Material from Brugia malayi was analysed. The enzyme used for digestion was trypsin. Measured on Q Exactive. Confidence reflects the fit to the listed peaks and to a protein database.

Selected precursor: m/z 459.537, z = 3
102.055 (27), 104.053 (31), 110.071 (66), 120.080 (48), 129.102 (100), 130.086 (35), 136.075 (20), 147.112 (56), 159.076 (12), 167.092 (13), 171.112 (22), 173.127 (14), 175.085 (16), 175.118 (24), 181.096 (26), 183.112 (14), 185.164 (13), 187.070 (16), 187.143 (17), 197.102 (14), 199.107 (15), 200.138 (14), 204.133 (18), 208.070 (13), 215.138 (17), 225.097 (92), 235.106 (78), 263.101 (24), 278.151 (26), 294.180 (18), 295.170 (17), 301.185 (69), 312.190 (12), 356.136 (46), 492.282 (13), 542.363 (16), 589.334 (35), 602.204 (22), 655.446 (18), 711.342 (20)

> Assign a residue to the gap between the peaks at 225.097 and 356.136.
The gap equals 131.039 and corresponds to methionine (M), which has a residue mass of 131.040.

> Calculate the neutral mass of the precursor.
1375.589 Da = 3 × (m/z − 1.00728).

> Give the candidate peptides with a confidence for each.
SHMMDADPTLMK 0.99

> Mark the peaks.
147.112 -> y1, 278.151 -> y2, 492.282 -> y4, 589.334 -> y5, 295.170 -> y5²⁺, 225.097 -> b2, 356.136 -> b3, 602.204 -> b5, 129.102 -> y1-H2O, 130.086 -> y1-NH3, 197.102 -> a2, 294.180 -> int PTL-H2O, 312.190 -> int PTL, 104.053 -> imm. M, 110.071 -> imm. H